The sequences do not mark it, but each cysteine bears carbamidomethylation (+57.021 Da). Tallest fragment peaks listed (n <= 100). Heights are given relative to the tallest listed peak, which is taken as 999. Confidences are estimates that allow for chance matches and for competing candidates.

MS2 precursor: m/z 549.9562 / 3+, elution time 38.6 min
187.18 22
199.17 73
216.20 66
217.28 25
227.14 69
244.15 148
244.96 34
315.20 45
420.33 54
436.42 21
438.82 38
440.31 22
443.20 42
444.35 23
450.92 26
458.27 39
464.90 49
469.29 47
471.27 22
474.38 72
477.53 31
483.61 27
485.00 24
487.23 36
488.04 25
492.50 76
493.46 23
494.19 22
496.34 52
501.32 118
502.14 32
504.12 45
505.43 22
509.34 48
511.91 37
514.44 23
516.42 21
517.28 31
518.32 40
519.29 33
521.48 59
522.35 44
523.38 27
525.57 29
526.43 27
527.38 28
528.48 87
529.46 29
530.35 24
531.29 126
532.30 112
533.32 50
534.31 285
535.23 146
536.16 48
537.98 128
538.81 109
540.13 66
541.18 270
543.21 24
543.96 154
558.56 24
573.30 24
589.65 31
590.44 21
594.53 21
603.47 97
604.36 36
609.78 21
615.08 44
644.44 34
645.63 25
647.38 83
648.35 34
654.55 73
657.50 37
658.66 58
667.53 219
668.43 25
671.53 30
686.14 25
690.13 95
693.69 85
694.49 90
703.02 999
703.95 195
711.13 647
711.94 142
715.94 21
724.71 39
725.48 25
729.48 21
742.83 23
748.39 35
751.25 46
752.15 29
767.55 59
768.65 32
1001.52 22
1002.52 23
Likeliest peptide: GWAQLTDKTLNLCK (0.99)
Molecular formula: C72H118N20O22S
Calculated mass: 1646.8450 Da
Precursor error: +1.1 ppm
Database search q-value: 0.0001
Order taken from the database: L5-T6, D7-K8, L12-K14
Peak assignments:
* 703.02 = y12 2+
* 534.31 = y4
* 667.53 = y11 2+
* 543.96 = precursor-H2O 3+
* 244.15 = b2
* 537.98 = y9-H2O 2+
* 531.29 = y13 3+
* 501.32 = b9 2+
* 603.47 = y10 2+
* 647.38 = y5
* 420.33 = y3
* 315.20 = b3
* 443.20 = b4
* 657.50 = b6
* 748.39 = y6
* 648.35 = y5 13C
* 1001.52 = b9

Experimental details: The sample: run type: standard; material: synthetic tryptic peptide pool. The mass spectrometer used was Orbitrap Fusion ETD, with CID as the fragmentation method. Expect fragment mass errors of up to 0.5 m/z. The sample consists of synthetic peptides.